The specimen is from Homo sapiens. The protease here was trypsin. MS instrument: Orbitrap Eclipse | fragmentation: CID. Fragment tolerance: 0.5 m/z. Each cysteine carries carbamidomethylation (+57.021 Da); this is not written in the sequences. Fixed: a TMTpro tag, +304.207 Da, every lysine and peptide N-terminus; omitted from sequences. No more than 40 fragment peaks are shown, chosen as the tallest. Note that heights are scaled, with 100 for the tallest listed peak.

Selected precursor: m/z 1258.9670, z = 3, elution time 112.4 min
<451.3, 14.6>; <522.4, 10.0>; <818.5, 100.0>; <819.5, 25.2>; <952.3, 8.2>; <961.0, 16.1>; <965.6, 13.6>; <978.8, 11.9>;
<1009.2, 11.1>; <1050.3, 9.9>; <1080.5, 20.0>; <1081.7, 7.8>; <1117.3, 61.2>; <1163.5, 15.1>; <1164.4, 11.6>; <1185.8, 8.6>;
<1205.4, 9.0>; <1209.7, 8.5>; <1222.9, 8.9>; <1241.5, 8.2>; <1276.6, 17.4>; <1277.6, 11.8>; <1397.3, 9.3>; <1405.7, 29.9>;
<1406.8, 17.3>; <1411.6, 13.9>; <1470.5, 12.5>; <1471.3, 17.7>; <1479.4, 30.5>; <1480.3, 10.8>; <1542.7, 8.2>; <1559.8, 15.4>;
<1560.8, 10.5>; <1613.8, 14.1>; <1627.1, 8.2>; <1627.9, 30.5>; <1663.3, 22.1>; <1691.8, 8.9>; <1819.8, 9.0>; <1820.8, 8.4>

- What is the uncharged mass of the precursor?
  Applying (m/z − 1.00728) × 3 yields 3773.879 Da.

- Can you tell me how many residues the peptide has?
  Its length is 29 residues.

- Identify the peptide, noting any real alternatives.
  1. ALESSEELLETANQTLQAMDSEDFPQAAK (99%)

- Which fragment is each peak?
  451.3 (y1) | 522.4 (y2) | 818.5 (y5) | 965.6 (y6) | 1080.5 (y7) | 1209.7 (y8) | 1411.6 (y10) | 1542.7 (y11) | 1613.8 (y12) | 978.8 (y15^2) | 1185.8 (y19^2) | 1163.5 (b8) | 1276.6 (b9) | 1405.7 (b10) | 1691.8 (b13) | 1819.8 (b14) | 961.0 (b15^2) | 1117.3 (b18^2) | 1479.4 (b24^2) | 1627.1 (b27^2) | 1559.8 (b12-H2O) | 952.3 (b15-H2O^2) | 819.5 (y5 isotope) | 1164.4 (b8 isotope) | 1277.6 (b9 isotope) | 1406.8 (b10 isotope) | 1560.8 (b12-H2O isotope) | 1820.8 (b14 isotope)

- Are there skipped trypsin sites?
  There are none.

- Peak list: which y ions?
  y1, y2, y5, y6, y7, y8, y10, y11, y12, y15 and y19.